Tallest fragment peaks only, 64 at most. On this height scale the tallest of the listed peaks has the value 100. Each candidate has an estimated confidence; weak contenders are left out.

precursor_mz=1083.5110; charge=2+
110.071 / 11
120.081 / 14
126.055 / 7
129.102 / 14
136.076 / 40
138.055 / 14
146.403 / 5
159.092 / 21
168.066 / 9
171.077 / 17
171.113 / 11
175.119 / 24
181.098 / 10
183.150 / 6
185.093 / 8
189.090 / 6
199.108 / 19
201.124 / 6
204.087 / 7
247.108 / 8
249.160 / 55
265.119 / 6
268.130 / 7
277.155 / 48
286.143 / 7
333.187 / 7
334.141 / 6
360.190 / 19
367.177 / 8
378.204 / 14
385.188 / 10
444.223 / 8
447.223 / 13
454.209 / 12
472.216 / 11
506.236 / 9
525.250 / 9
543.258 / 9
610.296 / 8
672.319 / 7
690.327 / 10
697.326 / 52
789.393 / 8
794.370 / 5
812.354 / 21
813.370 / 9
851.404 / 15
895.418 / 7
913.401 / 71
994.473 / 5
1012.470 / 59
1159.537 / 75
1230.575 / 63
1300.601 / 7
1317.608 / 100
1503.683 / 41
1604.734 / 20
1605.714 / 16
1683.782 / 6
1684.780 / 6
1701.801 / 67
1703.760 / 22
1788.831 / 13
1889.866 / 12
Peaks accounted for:
mz,ion
120.081,immonium F
136.076,immonium Y
159.092,immonium W
171.113,internal PT-CO
175.119,y_1
181.098,internal PT-H2O
185.093,internal SP
199.108,internal PT
201.124,internal VT
247.108,internal YT-H2O
249.160,a_2
265.119,internal YT
277.155,b_2
333.187,y_3
360.190,b_3-H2O
367.177,internal PTW-H2O
378.204,b_3
385.188,internal PTW
447.223,b_4-H2O
472.216,internal SPTW
506.236,y_4-NH3
543.258,internal PTWSA
610.296,y_5
690.327,internal PTWSAF
697.326,y_6
812.354,y_7
851.404,y_15++
913.401,y_8
1012.470,y_9
1159.537,y_10
1230.575,y_11
1317.608,y_12
1503.683,y_13
1604.734,y_14
1683.782,y_15-H2O
1684.780,y_15-H2O M+1
1701.801,y_15
1788.831,y_16
1889.866,y_17
Matches: {"IYTSPTWSAFVTDSSW(+3.99)SAR": "90%"}
Mods: oxidation to kynurenine on W16; Elemental formula: C98H140N24O32; Calculated mass: 2165.0065 Da; Precursor error: +0.4 ppm; Bond coverage: 15 of 18; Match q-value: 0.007; Observed mass: 2165.007 Da

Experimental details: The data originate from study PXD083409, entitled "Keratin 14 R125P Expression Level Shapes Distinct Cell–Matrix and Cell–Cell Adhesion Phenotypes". The biological material was derived from Homo sapiens. Sample details: material: integrin adhesion complexes from keratinocytes; time: 72 h culture; extract: DTBP-crosslinked integrin adhesion complex isolation, in-gel trypsin digestion. Proteins were cut into peptides with trypsin. MS/MS acquired on Q Exactive HF.